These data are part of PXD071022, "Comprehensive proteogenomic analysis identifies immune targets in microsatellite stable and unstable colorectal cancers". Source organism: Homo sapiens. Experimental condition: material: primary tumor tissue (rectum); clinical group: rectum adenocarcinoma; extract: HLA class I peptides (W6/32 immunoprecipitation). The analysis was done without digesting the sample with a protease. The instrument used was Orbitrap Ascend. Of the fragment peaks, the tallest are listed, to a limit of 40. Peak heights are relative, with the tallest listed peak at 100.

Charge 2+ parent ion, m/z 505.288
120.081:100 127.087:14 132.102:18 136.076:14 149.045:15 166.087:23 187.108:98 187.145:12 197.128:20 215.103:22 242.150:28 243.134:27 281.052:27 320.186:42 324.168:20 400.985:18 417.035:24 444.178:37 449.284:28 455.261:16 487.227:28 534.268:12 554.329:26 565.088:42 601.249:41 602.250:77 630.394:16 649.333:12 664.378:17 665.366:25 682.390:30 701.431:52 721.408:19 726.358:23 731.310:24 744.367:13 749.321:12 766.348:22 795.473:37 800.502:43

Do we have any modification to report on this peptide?
No, nothing to report.

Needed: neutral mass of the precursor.
1008.561 Da, the result of (m/z minus 1.00728) times 2.

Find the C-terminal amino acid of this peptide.
Leucine or isoleucine (L/I).

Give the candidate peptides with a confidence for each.
DVIQVSHVL
Estimated confidence: 99%

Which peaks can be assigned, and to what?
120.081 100 ?
127.087 14 ?
132.102 18 y1
136.076 14 ?
149.045 15 ?
166.087 23 ?
187.108 98 a2
187.145 12 ?
197.128 20 ?
215.103 22 b2
242.150 28 ?
243.134 27 ?
281.052 27 ?
320.186 42 ?
324.168 20 internal-VSH
400.985 18 ?
417.035 24 ?
444.178 37 ?
449.284 28 ?
455.261 16 y4
487.227 28 ?
534.268 12 ?
554.329 26 y5
565.088 42 ?
601.249 41 ?
602.250 77 ?
630.394 16 ?
649.333 12 ?
664.378 17 y6-H2O
665.366 25 y6-NH3
682.390 30 y6
701.431 52 ?
721.408 19 ?
726.358 23 ?
731.310 24 ?
744.367 13 ?
749.321 12 ?
766.348 22 ?
795.473 37 y7
800.502 43 ?